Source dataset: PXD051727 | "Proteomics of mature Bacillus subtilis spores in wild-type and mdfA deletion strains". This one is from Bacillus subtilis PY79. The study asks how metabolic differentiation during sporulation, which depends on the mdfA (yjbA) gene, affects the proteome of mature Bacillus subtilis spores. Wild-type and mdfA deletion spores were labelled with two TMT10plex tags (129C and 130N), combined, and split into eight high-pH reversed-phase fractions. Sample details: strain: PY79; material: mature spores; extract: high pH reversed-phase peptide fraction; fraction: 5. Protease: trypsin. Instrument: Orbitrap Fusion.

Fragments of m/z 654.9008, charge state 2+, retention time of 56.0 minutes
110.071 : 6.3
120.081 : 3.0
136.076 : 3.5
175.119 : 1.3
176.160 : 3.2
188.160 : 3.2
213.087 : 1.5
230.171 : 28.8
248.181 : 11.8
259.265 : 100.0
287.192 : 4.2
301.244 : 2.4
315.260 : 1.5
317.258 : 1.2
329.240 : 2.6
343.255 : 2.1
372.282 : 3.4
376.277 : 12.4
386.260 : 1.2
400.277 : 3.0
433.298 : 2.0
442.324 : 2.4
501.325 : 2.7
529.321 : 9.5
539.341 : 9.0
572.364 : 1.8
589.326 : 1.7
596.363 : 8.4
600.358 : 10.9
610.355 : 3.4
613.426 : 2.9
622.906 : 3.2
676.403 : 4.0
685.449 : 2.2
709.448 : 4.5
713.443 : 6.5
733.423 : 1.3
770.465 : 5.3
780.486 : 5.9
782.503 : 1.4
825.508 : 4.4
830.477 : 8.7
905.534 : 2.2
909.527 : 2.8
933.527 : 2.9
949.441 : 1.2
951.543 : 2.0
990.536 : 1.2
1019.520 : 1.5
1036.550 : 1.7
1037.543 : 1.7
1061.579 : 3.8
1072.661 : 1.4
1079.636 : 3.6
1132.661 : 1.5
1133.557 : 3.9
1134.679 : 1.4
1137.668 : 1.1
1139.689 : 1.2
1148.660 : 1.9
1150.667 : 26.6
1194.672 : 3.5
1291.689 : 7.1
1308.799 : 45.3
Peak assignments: 136.08 is Imm-Y, 230.17 is intact tag, 287.19 is b1, 372.28 is a2, 376.28 is y1, 400.28 is b2, 501.33 is a3, 529.32 is b3, 539.34 is y2, 572.36 is a4, 596.36 is y3, 600.36 is b4, 685.45 is a5, 709.45 is y4, 713.44 is b5, 770.47 is b6, 780.49 is y5, 905.53 is a7, 909.53 is y6, 933.53 is b7, 1308.80 is p
Call: [+229.1629]-GLEALGYK[+229.1629] (almost certain, 99%)
Formula: C55[13C]8H103N11[15N]2O16; Calculated monoisotopic mass: 1307.7855 Da; Backbone bonds with an ion: 7 of 7; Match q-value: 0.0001; Species: Bacillus subtilis